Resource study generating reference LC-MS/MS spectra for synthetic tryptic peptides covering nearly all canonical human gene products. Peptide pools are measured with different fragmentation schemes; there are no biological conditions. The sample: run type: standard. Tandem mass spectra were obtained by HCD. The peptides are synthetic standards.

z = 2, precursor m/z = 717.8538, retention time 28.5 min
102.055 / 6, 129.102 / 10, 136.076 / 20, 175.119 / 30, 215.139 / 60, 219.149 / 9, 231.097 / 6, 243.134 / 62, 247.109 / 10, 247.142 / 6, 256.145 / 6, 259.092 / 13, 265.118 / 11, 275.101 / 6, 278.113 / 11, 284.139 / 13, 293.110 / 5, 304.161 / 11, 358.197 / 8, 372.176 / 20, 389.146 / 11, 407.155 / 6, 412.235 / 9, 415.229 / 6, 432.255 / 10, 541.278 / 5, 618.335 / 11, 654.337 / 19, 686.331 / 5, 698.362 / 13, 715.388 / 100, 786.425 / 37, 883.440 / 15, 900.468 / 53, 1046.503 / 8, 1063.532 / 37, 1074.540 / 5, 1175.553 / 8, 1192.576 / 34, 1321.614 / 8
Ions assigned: {"175.119": "y1+", "304.161": "y2+", "432.255": "y3+", "618.335": "y4+", "715.388": "y5+", "358.197": "y5++", "786.425": "y6+", "900.468": "y7+", "1063.532": "y8+", "1192.576": "y9+", "1321.614": "y10+", "243.134": "b2+", "372.176": "b3+", "415.229": "y3-NH3+", "698.362": "y5-NH3+", "883.440": "y7-NH3+", "1046.503": "y8-NH3+", "1175.553": "y9-NH3+", "215.139": "a2+", "231.097": "internal EE-CO", "256.145": "internal PW-CO", "259.092": "internal EE", "265.118": "internal EY-CO", "275.101": "internal EY-H2O", "278.113": "internal YN", "284.139": "internal PW", "293.110": "internal EY", "389.146": "internal EYN-H2O", "407.155": "internal EYN", "412.235": "internal PWK", "541.278": "internal PWKE", "102.055": "E immonium", "136.076": "Y immonium"}
Candidate: LEEYNAPWKER
Confidence: 99%
Competing matches: n/a
Mods: none
Molecular formula: C65H95N17O20
Calculated mass: 1433.6939 Da
Mass error: -0.6 ppm
Intensity explained: 91%
Precursor neutral mass: 1433.693 Da